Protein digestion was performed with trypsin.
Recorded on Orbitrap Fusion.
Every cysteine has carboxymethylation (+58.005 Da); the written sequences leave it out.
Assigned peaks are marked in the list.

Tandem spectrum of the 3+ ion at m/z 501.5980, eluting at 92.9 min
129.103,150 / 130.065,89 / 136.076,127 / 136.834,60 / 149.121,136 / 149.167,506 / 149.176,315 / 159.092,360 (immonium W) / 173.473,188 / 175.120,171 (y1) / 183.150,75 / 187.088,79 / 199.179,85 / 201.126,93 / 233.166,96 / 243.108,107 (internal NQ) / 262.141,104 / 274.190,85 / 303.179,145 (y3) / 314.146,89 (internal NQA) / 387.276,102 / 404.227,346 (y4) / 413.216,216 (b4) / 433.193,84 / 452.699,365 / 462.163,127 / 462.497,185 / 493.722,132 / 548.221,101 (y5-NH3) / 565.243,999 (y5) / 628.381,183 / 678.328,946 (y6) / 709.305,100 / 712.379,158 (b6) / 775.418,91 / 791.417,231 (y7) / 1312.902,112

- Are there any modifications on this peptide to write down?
  Negative.

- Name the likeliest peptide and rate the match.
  {"VNQAIWLLCTGAR": "99%"}

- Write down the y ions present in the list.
  y1, y3, y4, y5, y6 and y7.